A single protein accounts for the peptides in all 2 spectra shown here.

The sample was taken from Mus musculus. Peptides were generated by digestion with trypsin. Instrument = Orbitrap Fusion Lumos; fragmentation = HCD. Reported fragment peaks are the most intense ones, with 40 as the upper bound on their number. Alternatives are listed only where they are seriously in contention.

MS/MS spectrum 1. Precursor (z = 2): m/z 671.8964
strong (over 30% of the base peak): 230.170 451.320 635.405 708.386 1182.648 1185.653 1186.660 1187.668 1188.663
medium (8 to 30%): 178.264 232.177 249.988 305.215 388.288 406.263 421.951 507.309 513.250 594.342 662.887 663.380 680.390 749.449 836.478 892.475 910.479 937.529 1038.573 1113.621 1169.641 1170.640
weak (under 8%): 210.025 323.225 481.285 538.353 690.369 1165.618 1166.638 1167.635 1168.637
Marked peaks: 451.320 = y1 +K[TMTpro] | 538.353 = y2 +S | 635.405 = y3 +P | 749.449 = y4 +N | 836.478 = y5 +S | 937.529 = y6 +T | 406.263 = b1 +[TMTpro]-T | 507.309 = b2 +T | 594.342 = b3 +S | 708.386 = b4 +N | 892.475 = b6 +PS | 690.369 = b4-H2O | 680.390 = a4 | 662.887 = precursor-H2O^2+ | 663.380 = precursor-NH3^2+ | 305.215 = whole tag
Call: [TMTpro]-TTSNPSK[TMTpro] (confidence 99%)

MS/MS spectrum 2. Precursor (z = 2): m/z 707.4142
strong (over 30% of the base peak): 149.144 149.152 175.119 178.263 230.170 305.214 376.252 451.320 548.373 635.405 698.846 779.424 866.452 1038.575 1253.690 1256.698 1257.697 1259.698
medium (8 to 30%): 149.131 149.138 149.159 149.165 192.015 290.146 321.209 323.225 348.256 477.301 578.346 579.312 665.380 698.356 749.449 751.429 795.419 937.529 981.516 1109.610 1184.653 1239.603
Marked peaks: 451.320 = y1 +K[TMTpro] | 635.405 = y3 +PS | 749.449 = y4 +N | 937.529 = y6 +TS | 1038.575 = y7 +T | 376.252 = b1 +[TMTpro]-A | 477.301 = b2 +T | 578.346 = b3 +T | 665.380 = b4 +S | 779.424 = b5 +N | 348.256 = a1 | 751.429 = a5 | 305.214 = whole tag
Call: [TMTpro]-ATTSNPSK[TMTpro] (confidence 90%); else [TMTpro]-ATTSNSPK[TMTpro] (confidence 10%)
The order of two neighbouring residues is in doubt.

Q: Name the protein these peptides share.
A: Cysteine and glycine-rich protein 3 (Csrp3, P50462).

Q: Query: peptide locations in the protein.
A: ATTSNPSK (102-109), TTSNPSK (103-109).

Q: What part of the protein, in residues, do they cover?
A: 8 out of 194 residues (4%).